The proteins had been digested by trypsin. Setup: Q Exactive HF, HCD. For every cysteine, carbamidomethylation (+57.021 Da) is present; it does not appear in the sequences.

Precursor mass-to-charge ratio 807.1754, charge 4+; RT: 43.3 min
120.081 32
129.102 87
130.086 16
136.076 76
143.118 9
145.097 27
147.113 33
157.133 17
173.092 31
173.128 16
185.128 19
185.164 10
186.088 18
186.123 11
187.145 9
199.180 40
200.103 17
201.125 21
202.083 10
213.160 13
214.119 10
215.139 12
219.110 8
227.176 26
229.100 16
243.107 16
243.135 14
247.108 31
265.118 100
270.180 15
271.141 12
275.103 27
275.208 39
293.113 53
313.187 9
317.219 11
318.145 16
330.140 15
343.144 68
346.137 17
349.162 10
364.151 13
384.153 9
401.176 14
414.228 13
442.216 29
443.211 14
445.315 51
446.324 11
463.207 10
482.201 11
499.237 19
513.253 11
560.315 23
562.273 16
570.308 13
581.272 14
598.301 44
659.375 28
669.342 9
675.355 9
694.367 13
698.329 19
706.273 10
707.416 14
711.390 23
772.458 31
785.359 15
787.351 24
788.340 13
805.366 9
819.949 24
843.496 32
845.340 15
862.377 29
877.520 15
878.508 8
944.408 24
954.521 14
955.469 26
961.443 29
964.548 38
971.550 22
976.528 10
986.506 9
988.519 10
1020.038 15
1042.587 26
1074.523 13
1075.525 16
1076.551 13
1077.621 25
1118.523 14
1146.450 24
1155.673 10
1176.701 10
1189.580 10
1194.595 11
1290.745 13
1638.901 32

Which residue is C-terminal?
Lysine, symbol K.

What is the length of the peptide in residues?
32 residues in total.

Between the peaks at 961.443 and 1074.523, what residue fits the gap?
A gap of 113.080 fits leucine or isoleucine (L/I), residue mass 113.084.

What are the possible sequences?
EFAPM[+15.9949]NVGVILSGGQAPGGHNVISGLFDGIKK
Confidence in the match: almost certain
Competing matches: none

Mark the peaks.
147.113 is y1; 275.208 is y2; 445.315 is y4; 707.416 is y6; 877.520 is y8; 964.548 is y9; 1077.621 is y10; 1176.701 is y11; 1290.745 is y12; 1638.901 is y16; 819.949 is y16^2+; 976.528 is y20^2+; 1020.038 is y21^2+; 706.273 is b6; 805.366 is b7; 862.377 is b8; 961.443 is b9; 1074.523 is b10; 129.102 is y1-H2O; 130.086 is y1-NH3; 330.140 is b3-H2O; 787.351 is b7-H2O; 788.340 is b7-NH3; 845.340 is b8-NH3; 944.408 is b9-NH3; 1194.595 is b25-H2O^2+; 202.083 is int SGG; 243.107 is int GGQ; 270.180 is int GVI; 271.141 is int NVG; 349.162 is int PGGH; 463.207 is int PGGHN; 562.273 is int PGGHNV; 120.081 is immonium F; 1075.525 is b10 iso1

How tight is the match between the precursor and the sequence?
Calculated m/z 807.1736 implies an error of +2.3 ppm.

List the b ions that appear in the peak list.
b6, b7, b8, b9 and b10.